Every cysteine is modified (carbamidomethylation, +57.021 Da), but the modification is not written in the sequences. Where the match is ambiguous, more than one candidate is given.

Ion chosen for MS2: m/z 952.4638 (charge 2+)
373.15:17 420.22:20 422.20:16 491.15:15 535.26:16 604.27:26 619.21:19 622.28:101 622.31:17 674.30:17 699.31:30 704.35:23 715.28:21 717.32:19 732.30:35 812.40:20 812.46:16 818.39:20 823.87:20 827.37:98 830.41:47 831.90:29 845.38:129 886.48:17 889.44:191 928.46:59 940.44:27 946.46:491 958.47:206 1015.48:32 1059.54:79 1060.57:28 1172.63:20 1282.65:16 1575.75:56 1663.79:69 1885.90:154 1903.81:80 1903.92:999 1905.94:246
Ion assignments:
y3 +LCK 420.22
y4 +D 535.26
y5 +S 622.28
y8 +PGI 889.44
y9 +G 946.46
y10 +L 1059.54
y11 +L 1172.63
y14 +QCD 1575.75
y15++ +S 831.90
b6 732.30
b7 +L 845.38
b8 +L 958.47
b9 +G 1015.48
b12 +PGI 1282.65
y5-H2O 604.27
y9-H2O 928.46
b6-NH3 715.28
b7-H2O 827.37
b8-H2O 940.44
prec 1903.92
internal SQCD 491.15
Candidate: IQSQCDLLGPGISDLCK [99%]
PTMs: only the fixed ones
Elemental formula: C79H134N22O28S2
Theoretical neutral mass: 1902.9179 Da
Precursor mass error: -2.6 ppm
Explained intensity: 75%
Observed mass: 1902.913 Da
Residues whose order the peaks leave open: I1-Q2, Q4-D6, P10-I12, L15-K17

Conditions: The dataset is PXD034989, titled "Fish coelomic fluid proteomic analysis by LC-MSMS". Enzymatic digestion was performed using trypsin. Mass spectrometer used: timsTOF Pro.